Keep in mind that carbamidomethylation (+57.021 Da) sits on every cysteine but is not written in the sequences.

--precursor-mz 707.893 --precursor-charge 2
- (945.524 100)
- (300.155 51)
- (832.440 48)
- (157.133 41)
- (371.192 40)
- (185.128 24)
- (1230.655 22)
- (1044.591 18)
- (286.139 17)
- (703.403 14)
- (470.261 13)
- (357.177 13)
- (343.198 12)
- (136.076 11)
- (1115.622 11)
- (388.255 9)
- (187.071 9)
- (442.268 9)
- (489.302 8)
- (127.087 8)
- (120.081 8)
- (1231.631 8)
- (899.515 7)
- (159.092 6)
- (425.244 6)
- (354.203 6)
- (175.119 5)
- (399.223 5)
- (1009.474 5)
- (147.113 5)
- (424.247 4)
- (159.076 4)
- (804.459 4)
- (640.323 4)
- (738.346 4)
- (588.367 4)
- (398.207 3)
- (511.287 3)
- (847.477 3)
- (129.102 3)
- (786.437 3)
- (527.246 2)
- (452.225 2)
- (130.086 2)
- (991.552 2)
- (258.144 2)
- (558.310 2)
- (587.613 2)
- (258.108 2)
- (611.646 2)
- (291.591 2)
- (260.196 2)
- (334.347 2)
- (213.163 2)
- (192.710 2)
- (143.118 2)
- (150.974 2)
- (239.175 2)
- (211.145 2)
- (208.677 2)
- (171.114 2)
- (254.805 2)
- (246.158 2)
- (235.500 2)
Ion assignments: y1 +K at 147.113; y2 +L at 260.196; y4 +GA at 388.255; y5 +T at 489.302; y6 +V at 588.367; y7 +S[Formyl] at 703.403; y8 +E at 832.440; y9 +I at 945.524; y10 +V at 1044.591; y11 +A at 1115.622; y12 +D at 1230.655; b2 +AL at 185.128; b3 +D at 300.155; b4 +A at 371.192; b5 +V at 470.261; y1-H2O at 129.102; y1-NH3 at 130.086; y7-H2O²⁺ at 343.198; a2 at 157.133; a5 at 442.268; AV-CO internal at 143.118; TG internal at 159.076; AV internal at 171.114; DA internal at 187.071; VTG internal at 258.144; DAV internal at 286.139; LDAV internal at 399.223
Rank 1: ALDAVIES[Formyl]VTGALK
Confidence: 90%
Chemical formula: C62H107N15O22; Explained intensity: 76%; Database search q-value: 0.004; From protein: DNA-binding protein HU-beta (hupB, P05384); Residues: 24-37; Organism: Pseudomonas aeruginosa; Precursor neutral mass: 1413.771 Da; Residues the ladder does not order: A1-L2, G11-A12

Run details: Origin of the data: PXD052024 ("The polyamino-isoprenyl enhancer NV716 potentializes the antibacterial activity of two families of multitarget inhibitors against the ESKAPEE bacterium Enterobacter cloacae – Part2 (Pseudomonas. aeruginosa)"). Sample source (organism): Pseudomonas aeruginosa BWHPSA046. Conditions of this sample: strain: PAO1; material: total cell lysate; extract: streptavidin enrichment of desthiobiotin-clicked proteins. The protease here was trypsin. Mass spectrometer used: Q Exactive Plus. Processing: isotope clusters collapsed and converted to charge 1; other peaks left as measured.